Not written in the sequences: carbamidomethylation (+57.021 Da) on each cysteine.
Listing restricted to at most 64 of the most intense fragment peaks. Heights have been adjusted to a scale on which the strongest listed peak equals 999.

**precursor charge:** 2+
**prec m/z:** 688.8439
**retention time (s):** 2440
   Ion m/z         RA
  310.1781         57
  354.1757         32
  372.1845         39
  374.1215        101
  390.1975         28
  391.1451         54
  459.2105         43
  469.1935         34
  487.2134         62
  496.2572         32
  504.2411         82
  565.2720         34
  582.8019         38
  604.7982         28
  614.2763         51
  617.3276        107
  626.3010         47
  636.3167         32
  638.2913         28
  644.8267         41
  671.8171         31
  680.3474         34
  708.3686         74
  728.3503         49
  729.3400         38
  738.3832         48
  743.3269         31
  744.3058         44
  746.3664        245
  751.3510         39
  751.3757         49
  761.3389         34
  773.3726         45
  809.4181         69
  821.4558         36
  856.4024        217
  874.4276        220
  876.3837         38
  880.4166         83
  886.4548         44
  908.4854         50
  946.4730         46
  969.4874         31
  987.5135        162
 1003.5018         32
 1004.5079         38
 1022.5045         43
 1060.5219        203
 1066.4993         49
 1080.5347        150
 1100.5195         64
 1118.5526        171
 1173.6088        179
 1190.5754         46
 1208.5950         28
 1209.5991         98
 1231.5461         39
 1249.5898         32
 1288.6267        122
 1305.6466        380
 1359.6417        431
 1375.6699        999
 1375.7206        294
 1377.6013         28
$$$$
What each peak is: y_5+ at 708.3686; y_6+ at 821.4558; y_7+ at 908.4854; y_9+ at 1080.5347; y_10+ at 1208.5950; y_10++ at 604.7982; y_11+ at 1305.6466; b_4+ at 354.1757; y_10-H2O+ at 1190.5754; y_11-NH3+ at 1288.6267
Rank 1: APQGDSLQELYR, probability 0.99
Modified residues: none; Formula: C59H93N17O21; Precursor error: +0.0 ppm; Intensity explained: 15%; Bond coverage: 7 of 11; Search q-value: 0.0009; Precursor neutral mass: 1375.673 Da; Order not shown by the fragments: Q8-R12

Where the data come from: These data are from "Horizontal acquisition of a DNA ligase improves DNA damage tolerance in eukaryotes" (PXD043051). The sample was obtained from Adineta vaga. Recorded for this sample: material: whole animal soluble protein extract. Proteins were cut into peptides with trypsin. MS/MS acquired on timsTOF Pro.